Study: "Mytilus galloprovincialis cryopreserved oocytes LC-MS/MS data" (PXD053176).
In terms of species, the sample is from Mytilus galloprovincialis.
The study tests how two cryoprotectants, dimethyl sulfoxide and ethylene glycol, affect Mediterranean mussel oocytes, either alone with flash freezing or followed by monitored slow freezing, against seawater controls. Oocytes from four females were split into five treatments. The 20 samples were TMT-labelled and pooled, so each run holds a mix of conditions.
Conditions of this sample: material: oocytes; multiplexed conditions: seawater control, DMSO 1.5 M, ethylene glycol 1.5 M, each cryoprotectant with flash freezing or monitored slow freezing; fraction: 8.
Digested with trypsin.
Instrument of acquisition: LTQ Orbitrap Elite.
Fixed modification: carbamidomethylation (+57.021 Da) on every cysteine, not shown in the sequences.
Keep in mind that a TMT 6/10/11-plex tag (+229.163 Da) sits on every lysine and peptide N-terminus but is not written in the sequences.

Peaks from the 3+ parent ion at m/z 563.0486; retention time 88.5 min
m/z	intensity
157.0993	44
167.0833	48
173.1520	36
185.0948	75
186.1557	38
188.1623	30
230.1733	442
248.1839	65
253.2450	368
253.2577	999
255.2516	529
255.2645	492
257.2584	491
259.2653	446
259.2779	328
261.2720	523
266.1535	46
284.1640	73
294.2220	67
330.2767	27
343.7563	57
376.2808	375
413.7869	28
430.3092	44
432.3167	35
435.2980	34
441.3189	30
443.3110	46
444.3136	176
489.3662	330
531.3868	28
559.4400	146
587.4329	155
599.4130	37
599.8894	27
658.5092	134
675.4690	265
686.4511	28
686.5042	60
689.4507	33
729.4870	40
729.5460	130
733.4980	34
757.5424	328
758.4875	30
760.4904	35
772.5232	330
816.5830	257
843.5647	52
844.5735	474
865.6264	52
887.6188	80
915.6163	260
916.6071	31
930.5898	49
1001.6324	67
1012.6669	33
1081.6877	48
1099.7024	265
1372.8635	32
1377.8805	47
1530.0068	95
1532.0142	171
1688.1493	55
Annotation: intact tag (230.1733) | int(PSV-H2O) (266.1535) | int(PSV) (284.1640) | b1 2+ (294.2220) | b2 2+ (343.7563) | y1 (376.2808) | b4-H2O 2+ (413.7869) | y2 (489.3662) | a1 (559.4400) | b1 (587.4329) | b8 2+ (599.8894) | a2 (658.5092) | y4 (675.4690) | b2 (686.5042) | a3 (729.5460) | b3 (757.5424) | y5 (772.5232) | a4 (816.5830) | y6 (843.5647) | b4 (844.5735) | a5 (887.6188) | b5 (915.6163) | y7 (930.5898) | y8 (1001.6324) | b6 (1012.6669) | b7-H2O (1081.6877) | b7 (1099.7024)
Assignment: KVASAPSVIK, 90%
Modifications: only the fixed ones
Molecular formula: C69[13C]12H142N15[15N]3O19
Monoisotopic mass: 1686.1012 Da
Explained intensity: 45%
Cleavages seen: 9 of 9
Protein: 60S ribosomal protein L7a (MGAL_10B087486, A0A8B6FKT0)
Species: Mytilus galloprovincialis
Observed mass: 1686.124 Da